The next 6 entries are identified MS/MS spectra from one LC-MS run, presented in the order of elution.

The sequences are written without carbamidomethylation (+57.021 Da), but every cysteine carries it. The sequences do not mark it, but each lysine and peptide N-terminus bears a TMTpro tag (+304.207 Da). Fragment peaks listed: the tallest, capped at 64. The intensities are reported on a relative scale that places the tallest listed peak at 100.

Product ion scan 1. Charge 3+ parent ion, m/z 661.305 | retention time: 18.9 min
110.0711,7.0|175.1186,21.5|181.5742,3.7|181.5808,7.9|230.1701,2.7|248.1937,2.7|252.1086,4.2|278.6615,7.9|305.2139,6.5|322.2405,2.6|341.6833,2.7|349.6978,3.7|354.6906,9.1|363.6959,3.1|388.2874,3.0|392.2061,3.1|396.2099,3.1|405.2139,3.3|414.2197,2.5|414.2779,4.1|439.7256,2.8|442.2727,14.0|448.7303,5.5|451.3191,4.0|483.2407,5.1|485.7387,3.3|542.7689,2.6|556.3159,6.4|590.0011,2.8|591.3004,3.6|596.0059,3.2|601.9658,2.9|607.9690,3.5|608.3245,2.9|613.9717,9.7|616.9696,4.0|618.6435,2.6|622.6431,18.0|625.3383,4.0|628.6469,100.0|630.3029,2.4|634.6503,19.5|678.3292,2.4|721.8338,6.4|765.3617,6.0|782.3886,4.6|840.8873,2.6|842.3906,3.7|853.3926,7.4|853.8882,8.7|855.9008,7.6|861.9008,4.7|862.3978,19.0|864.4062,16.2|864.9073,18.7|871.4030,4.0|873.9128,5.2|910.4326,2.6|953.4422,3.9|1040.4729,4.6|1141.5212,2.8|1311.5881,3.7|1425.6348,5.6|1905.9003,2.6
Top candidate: HNS[Phospho]TTSSTSSGGYRR - high
Measured neutral mass: 1980.893 Da
Identified fragments:
110.0711,7.0 = imm(H)|175.1186,21.5 = y1|181.5742,3.7 = unknown|181.5808,7.9 = unknown|230.1701,2.7 = unknown|248.1937,2.7 = unknown|252.1086,4.2 = unknown|278.6615,7.9 = b2(2+)|305.2139,6.5 = tag ion|322.2405,2.6 = unknown|341.6833,2.7 = unknown|349.6978,3.7 = unknown|354.6906,9.1 = unknown|363.6959,3.1 = b4-H3PO4(2+)|388.2874,3.0 = unknown|392.2061,3.1 = unknown|396.2099,3.1 = unknown|405.2139,3.3 = unknown|414.2197,2.5 = b5-H3PO4(2+)|414.2779,4.1 = a1|439.7256,2.8 = unknown|442.2727,14.0 = b1|448.7303,5.5 = unknown|451.3191,4.0 = unknown|483.2407,5.1 = unknown|485.7387,3.3 = y9(2+)|542.7689,2.6 = unknown|556.3159,6.4 = b2|590.0011,2.8 = unknown|591.3004,3.6 = y5-NH3|596.0059,3.2 = unknown|601.9658,2.9 = unknown|607.9690,3.5 = unknown|608.3245,2.9 = y5|613.9717,9.7 = unknown|616.9696,4.0 = unknown|618.6435,2.6 = unknown|622.6431,18.0 = unknown|625.3383,4.0 = b3-H3PO4|628.6469,100.0 = precursor-H3PO4(3+)|630.3029,2.4 = y12(2+)|634.6503,19.5 = unknown|678.3292,2.4 = y6-NH3|721.8338,6.4 = y14-H3PO4(2+)|765.3617,6.0 = y7-NH3|782.3886,4.6 = y7|840.8873,2.6 = unknown|842.3906,3.7 = unknown|853.3926,7.4 = unknown|853.8882,8.7 = unknown|855.9008,7.6 = unknown|861.9008,4.7 = unknown|862.3978,19.0 = unknown|864.4062,16.2 = unknown|864.9073,18.7 = unknown|871.4030,4.0 = unknown|873.9128,5.2 = unknown|910.4326,2.6 = unknown|953.4422,3.9 = y9-NH3|1040.4729,4.6 = y10-NH3|1141.5212,2.8 = y11-NH3|1311.5881,3.7 = unknown|1425.6348,5.6 = unknown|1905.9003,2.6 = unknown

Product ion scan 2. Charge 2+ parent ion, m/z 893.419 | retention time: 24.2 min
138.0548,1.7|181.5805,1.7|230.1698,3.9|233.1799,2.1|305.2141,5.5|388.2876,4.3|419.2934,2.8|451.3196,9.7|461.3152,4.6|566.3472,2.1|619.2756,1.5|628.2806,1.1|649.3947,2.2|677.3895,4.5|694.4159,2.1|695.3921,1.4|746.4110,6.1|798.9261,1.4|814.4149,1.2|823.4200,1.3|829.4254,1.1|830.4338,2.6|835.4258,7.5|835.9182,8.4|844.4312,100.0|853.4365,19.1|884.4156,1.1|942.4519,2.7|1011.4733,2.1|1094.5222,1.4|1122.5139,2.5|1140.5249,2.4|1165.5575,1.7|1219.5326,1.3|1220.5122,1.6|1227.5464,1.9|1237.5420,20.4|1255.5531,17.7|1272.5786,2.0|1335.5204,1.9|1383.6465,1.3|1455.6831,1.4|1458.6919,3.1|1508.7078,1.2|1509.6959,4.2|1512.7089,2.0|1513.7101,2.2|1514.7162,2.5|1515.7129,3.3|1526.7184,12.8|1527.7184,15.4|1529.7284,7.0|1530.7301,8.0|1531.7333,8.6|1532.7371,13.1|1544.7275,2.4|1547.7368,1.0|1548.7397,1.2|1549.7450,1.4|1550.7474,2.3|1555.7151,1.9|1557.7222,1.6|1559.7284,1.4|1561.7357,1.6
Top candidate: RSES[Phospho]CSEDK - fairly high
From protein: Biorientation of chromosomes in cell division protein 1-like 1 (Bod1l, E9Q6J5)
Organism: Mus musculus
Measured neutral mass: 1784.823 Da
Identified fragments:
138.0548,1.7 = unknown|181.5805,1.7 = unknown|230.1698,3.9 = unknown|233.1799,2.1 = unknown|305.2141,5.5 = tag ion|388.2876,4.3 = unknown|419.2934,2.8 = unknown|451.3196,9.7 = y1|461.3152,4.6 = b1|566.3472,2.1 = y2|619.2756,1.5 = b8-H3PO4(2+)|628.2806,1.1 = unknown|649.3947,2.2 = a3|677.3895,4.5 = b3|694.4159,2.1 = unknown|695.3921,1.4 = y3|746.4110,6.1 = b4-H3PO4|798.9261,1.4 = unknown|814.4149,1.2 = unknown|823.4200,1.3 = unknown|829.4254,1.1 = unknown|830.4338,2.6 = unknown|835.4258,7.5 = unknown|835.9182,8.4 = unknown|844.4312,100.0 = precursor-H3PO4(2+)|853.4365,19.1 = unknown|884.4156,1.1 = precursor-H2O(2+)|942.4519,2.7 = y5|1011.4733,2.1 = y6-H3PO4|1094.5222,1.4 = unknown|1122.5139,2.5 = b7-H3PO4|1140.5249,2.4 = y7-H3PO4|1165.5575,1.7 = unknown|1219.5326,1.3 = unknown|1220.5122,1.6 = unknown|1227.5464,1.9 = y8-H3PO4|1237.5420,20.4 = b8-H3PO4|1255.5531,17.7 = unknown|1272.5786,2.0 = unknown|1335.5204,1.9 = b8|1383.6465,1.3 = unknown|1455.6831,1.4 = unknown|1458.6919,3.1 = unknown|1508.7078,1.2 = unknown|1509.6959,4.2 = unknown|1512.7089,2.0 = unknown|1513.7101,2.2 = unknown|1514.7162,2.5 = unknown|1515.7129,3.3 = unknown|1526.7184,12.8 = unknown|1527.7184,15.4 = unknown|1529.7284,7.0 = unknown|1530.7301,8.0 = unknown|1531.7333,8.6 = unknown|1532.7371,13.1 = unknown|1544.7275,2.4 = unknown|1547.7368,1.0 = unknown|1548.7397,1.2 = unknown|1549.7450,1.4 = unknown|1550.7474,2.3 = unknown|1555.7151,1.9 = unknown|1557.7222,1.6 = unknown|1559.7284,1.4 = unknown|1561.7357,1.6 = unknown

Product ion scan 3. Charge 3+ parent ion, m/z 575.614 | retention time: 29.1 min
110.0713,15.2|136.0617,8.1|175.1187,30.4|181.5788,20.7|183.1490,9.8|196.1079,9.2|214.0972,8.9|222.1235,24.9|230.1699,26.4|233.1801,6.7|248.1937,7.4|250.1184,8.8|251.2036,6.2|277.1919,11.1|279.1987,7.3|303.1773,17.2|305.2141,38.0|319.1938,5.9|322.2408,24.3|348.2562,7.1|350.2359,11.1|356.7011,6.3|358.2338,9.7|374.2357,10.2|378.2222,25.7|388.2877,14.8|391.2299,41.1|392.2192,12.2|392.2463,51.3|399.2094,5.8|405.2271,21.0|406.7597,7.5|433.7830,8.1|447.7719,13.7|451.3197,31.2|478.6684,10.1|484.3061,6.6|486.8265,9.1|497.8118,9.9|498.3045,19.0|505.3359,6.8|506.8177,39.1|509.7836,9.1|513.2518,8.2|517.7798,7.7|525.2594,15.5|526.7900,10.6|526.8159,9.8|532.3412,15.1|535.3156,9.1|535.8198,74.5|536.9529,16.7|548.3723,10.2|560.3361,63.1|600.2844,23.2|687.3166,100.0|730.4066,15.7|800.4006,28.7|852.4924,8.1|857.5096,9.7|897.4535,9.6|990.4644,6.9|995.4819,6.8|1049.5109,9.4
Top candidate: SPATS[Phospho]PISSNSHR - fairly high or SPAT[Phospho]SPISSNSHR - very low
Too few site-determining ions to place the modification firmly.
From protein: Dual E2 ubiquitin-conjugating enzyme/E3 ubiquitin-protein ligase BIRC6 (Birc6, O88738)
Organism: Mus musculus
Measured neutral mass: 1723.820 Da
Identified fragments (top candidate):
110.0713,15.2 = imm(H)|136.0617,8.1 = unknown|175.1187,30.4 = y1|181.5788,20.7 = unknown|183.1490,9.8 = unknown|196.1079,9.2 = unknown|214.0972,8.9 = unknown|222.1235,24.9 = unknown|230.1699,26.4 = unknown|233.1801,6.7 = unknown|248.1937,7.4 = unknown|250.1184,8.8 = unknown|251.2036,6.2 = unknown|277.1919,11.1 = unknown|279.1987,7.3 = unknown|303.1773,17.2 = unknown|305.2141,38.0 = tag ion|319.1938,5.9 = unknown|322.2408,24.3 = unknown|348.2562,7.1 = unknown|350.2359,11.1 = unknown|356.7011,6.3 = unknown|358.2338,9.7 = unknown|374.2357,10.2 = unknown|378.2222,25.7 = unknown|388.2877,14.8 = unknown|391.2299,41.1 = unknown|392.2192,12.2 = unknown|392.2463,51.3 = b1|399.2094,5.8 = y3|405.2271,21.0 = unknown|406.7597,7.5 = unknown|433.7830,8.1 = unknown|447.7719,13.7 = unknown|451.3197,31.2 = unknown|478.6684,10.1 = unknown|484.3061,6.6 = unknown|486.8265,9.1 = unknown|497.8118,9.9 = unknown|498.3045,19.0 = unknown|505.3359,6.8 = unknown|506.8177,39.1 = unknown|509.7836,9.1 = unknown|513.2518,8.2 = y4|517.7798,7.7 = unknown|525.2594,15.5 = unknown|526.7900,10.6 = unknown|526.8159,9.8 = unknown|532.3412,15.1 = a3|535.3156,9.1 = unknown|535.8198,74.5 = unknown|536.9529,16.7 = unknown|548.3723,10.2 = unknown|560.3361,63.1 = b3|600.2844,23.2 = y5|687.3166,100.0 = y6|730.4066,15.7 = b5-H3PO4|800.4006,28.7 = y7|852.4924,8.1 = unknown|857.5096,9.7 = unknown|897.4535,9.6 = y8|990.4644,6.9 = unknown|995.4819,6.8 = unknown|1049.5109,9.4 = unknown

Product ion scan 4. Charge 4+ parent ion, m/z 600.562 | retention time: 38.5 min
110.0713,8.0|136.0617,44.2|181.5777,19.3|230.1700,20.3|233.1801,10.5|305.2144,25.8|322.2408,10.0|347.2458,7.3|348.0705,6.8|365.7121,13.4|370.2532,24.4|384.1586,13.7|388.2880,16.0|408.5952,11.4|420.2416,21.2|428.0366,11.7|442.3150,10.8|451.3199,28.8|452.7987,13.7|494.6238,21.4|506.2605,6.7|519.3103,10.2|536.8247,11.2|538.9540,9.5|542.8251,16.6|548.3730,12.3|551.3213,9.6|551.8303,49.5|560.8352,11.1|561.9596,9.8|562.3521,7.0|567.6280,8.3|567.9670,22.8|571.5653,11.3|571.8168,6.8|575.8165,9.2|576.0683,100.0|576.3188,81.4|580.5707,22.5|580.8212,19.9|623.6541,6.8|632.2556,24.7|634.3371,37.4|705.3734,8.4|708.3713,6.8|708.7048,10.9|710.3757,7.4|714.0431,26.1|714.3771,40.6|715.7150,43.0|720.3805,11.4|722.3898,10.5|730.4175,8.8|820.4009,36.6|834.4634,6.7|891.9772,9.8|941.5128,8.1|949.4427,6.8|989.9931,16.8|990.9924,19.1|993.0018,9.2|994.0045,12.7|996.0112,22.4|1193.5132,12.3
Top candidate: DVDADEEDS[Phospho]RKK - high
From protein: Eukaryotic translation initiation factor 2 subunit 2 (Eif2s2, Q99L45)
Organism: Mus musculus
Measured neutral mass: 2398.219 Da
Identified fragments:
110.0713,8.0 = unknown|136.0617,44.2 = unknown|181.5777,19.3 = unknown|230.1700,20.3 = unknown|233.1801,10.5 = unknown|305.2144,25.8 = tag ion|322.2408,10.0 = unknown|347.2458,7.3 = y3(3+)|348.0705,6.8 = unknown|365.7121,13.4 = unknown|370.2532,24.4 = unknown|384.1586,13.7 = unknown|388.2880,16.0 = unknown|408.5952,11.4 = unknown|420.2416,21.2 = b1|428.0366,11.7 = unknown|442.3150,10.8 = y2(2+)|451.3199,28.8 = y1|452.7987,13.7 = unknown|494.6238,21.4 = unknown|506.2605,6.7 = unknown|519.3103,10.2 = b2|536.8247,11.2 = unknown|538.9540,9.5 = unknown|542.8251,16.6 = unknown|548.3730,12.3 = unknown|551.3213,9.6 = unknown|551.8303,49.5 = unknown|560.8352,11.1 = unknown|561.9596,9.8 = unknown|562.3521,7.0 = unknown|567.6280,8.3 = unknown|567.9670,22.8 = unknown|571.5653,11.3 = unknown|571.8168,6.8 = unknown|575.8165,9.2 = unknown|576.0683,100.0 = precursor-H3PO4(4+)|576.3188,81.4 = precursor-H3PO4(4+) M+1|580.5707,22.5 = unknown|580.8212,19.9 = unknown|623.6541,6.8 = unknown|632.2556,24.7 = unknown|634.3371,37.4 = b3|705.3734,8.4 = b4|708.3713,6.8 = unknown|708.7048,10.9 = unknown|710.3757,7.4 = unknown|714.0431,26.1 = unknown|714.3771,40.6 = unknown|715.7150,43.0 = unknown|720.3805,11.4 = unknown|722.3898,10.5 = unknown|730.4175,8.8 = unknown|820.4009,36.6 = b5|834.4634,6.7 = y9-H3PO4(2+)|891.9772,9.8 = y10-H3PO4(2+)|941.5128,8.1 = y11-H3PO4(2+)|949.4427,6.8 = b6|989.9931,16.8 = unknown|990.9924,19.1 = unknown|993.0018,9.2 = unknown|994.0045,12.7 = unknown|996.0112,22.4 = unknown|1193.5132,12.3 = b8

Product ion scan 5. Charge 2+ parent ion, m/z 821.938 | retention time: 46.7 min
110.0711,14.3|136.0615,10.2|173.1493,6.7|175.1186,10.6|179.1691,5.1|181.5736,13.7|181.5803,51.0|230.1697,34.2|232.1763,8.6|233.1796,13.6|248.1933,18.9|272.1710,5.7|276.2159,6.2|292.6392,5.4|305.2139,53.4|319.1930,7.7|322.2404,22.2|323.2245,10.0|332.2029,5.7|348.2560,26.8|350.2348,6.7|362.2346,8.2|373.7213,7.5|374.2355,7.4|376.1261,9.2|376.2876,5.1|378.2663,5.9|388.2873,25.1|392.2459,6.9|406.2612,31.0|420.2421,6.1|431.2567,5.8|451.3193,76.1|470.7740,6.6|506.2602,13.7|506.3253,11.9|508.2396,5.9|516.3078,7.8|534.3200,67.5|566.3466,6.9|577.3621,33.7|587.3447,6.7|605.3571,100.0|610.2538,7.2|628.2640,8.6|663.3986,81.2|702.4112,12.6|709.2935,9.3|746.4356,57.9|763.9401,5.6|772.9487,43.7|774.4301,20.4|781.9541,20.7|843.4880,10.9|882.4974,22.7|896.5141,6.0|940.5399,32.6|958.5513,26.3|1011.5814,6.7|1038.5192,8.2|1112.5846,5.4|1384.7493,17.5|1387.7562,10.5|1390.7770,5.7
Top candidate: TQAPPT[Phospho]PDK - high
From protein: Solute carrier family 12 member 7 (Slc12a7, Q9WVL3)
Organism: Mus musculus
Measured neutral mass: 1641.861 Da
Identified fragments:
110.0711,14.3 = unknown|136.0615,10.2 = unknown|173.1493,6.7 = unknown|175.1186,10.6 = unknown|179.1691,5.1 = unknown|181.5736,13.7 = unknown|181.5803,51.0 = unknown|230.1697,34.2 = unknown|232.1763,8.6 = unknown|233.1796,13.6 = unknown|248.1933,18.9 = unknown|272.1710,5.7 = unknown|276.2159,6.2 = unknown|292.6392,5.4 = unknown|305.2139,53.4 = tag ion|319.1930,7.7 = unknown|322.2404,22.2 = unknown|323.2245,10.0 = unknown|332.2029,5.7 = unknown|348.2560,26.8 = unknown|350.2348,6.7 = unknown|362.2346,8.2 = unknown|373.7213,7.5 = y4-H3PO4(2+)|374.2355,7.4 = unknown|376.1261,9.2 = internal PPT[Phospho]|376.2876,5.1 = unknown|378.2663,5.9 = a1|388.2873,25.1 = unknown|392.2459,6.9 = unknown|406.2612,31.0 = b1|420.2421,6.1 = unknown|431.2567,5.8 = unknown|451.3193,76.1 = y1|470.7740,6.6 = y6-H3PO4(2+)|506.2602,13.7 = unknown|506.3253,11.9 = a2|508.2396,5.9 = unknown|516.3078,7.8 = b2-H2O|534.3200,67.5 = b2|566.3466,6.9 = y2|577.3621,33.7 = a3|587.3447,6.7 = b3-H2O|605.3571,100.0 = b3|610.2538,7.2 = unknown|628.2640,8.6 = unknown|663.3986,81.2 = y3|702.4112,12.6 = b4|709.2935,9.3 = unknown|746.4356,57.9 = y4-H3PO4|763.9401,5.6 = unknown|772.9487,43.7 = precursor-H3PO4(2+)|774.4301,20.4 = unknown|781.9541,20.7 = unknown|843.4880,10.9 = y5-H3PO4|882.4974,22.7 = b6-H3PO4|896.5141,6.0 = unknown|940.5399,32.6 = y6-H3PO4|958.5513,26.3 = unknown|1011.5814,6.7 = y7-H3PO4|1038.5192,8.2 = y6|1112.5846,5.4 = unknown|1384.7493,17.5 = unknown|1387.7562,10.5 = unknown|1390.7770,5.7 = unknown

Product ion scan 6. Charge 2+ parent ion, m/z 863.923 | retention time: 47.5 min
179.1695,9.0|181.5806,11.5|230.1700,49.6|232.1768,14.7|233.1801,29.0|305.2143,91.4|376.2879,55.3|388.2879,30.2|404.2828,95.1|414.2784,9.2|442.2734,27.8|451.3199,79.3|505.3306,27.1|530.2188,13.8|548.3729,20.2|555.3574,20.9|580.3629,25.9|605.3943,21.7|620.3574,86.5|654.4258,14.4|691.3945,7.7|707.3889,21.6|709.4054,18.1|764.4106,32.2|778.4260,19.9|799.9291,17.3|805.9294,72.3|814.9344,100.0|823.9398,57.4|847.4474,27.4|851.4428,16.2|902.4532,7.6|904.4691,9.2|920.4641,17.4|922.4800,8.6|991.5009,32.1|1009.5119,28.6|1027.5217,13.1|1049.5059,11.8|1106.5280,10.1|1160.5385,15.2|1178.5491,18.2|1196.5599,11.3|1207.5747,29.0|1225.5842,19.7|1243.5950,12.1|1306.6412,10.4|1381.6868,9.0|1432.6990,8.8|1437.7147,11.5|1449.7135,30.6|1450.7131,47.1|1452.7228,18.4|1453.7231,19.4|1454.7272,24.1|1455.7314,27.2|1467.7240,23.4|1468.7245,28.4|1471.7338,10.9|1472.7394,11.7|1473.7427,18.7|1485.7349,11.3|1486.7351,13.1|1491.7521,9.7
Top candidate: VTDSGSS[Phospho]EEK - high
From protein: Osteopontin (Spp1, P10923)
Organism: Mus musculus
Measured neutral mass: 1725.831 Da
Identified fragments:
179.1695,9.0 = unknown|181.5806,11.5 = unknown|230.1700,49.6 = unknown|232.1768,14.7 = unknown|233.1801,29.0 = unknown|305.2143,91.4 = tag ion|376.2879,55.3 = a1|388.2879,30.2 = unknown|404.2828,95.1 = b1|414.2784,9.2 = unknown|442.2734,27.8 = unknown|451.3199,79.3 = y1|505.3306,27.1 = b2|530.2188,13.8 = unknown|548.3729,20.2 = unknown|555.3574,20.9 = unknown|580.3629,25.9 = y2|605.3943,21.7 = unknown|620.3574,86.5 = b3|654.4258,14.4 = unknown|691.3945,7.7 = y3-H2O|707.3889,21.6 = b4|709.4054,18.1 = y3|764.4106,32.2 = b5|778.4260,19.9 = y4-H3PO4|799.9291,17.3 = unknown|805.9294,72.3 = unknown|814.9344,100.0 = precursor-H3PO4(2+)|823.9398,57.4 = unknown|847.4474,27.4 = unknown|851.4428,16.2 = b6|902.4532,7.6 = unknown|904.4691,9.2 = unknown|920.4641,17.4 = b7-H3PO4|922.4800,8.6 = y6-H3PO4|991.5009,32.1 = unknown|1009.5119,28.6 = y7-H3PO4|1027.5217,13.1 = unknown|1049.5059,11.8 = b8-H3PO4|1106.5280,10.1 = unknown|1160.5385,15.2 = unknown|1178.5491,18.2 = b9-H3PO4|1196.5599,11.3 = unknown|1207.5747,29.0 = unknown|1225.5842,19.7 = y9-H3PO4|1243.5950,12.1 = unknown|1306.6412,10.4 = unknown|1381.6868,9.0 = unknown|1432.6990,8.8 = unknown|1437.7147,11.5 = unknown|1449.7135,30.6 = unknown|1450.7131,47.1 = unknown|1452.7228,18.4 = unknown|1453.7231,19.4 = unknown|1454.7272,24.1 = unknown|1455.7314,27.2 = unknown|1467.7240,23.4 = unknown|1468.7245,28.4 = unknown|1471.7338,10.9 = unknown|1472.7394,11.7 = unknown|1473.7427,18.7 = unknown|1485.7349,11.3 = unknown|1486.7351,13.1 = unknown|1491.7521,9.7 = unknown

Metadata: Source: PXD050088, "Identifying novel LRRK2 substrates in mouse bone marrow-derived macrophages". Sample from Mus musculus. Sample details: material: bone marrow-derived macrophages. Proteins were proteolysed with trypsin. How were the spectra acquired? On Orbitrap Eclipse, using HCD.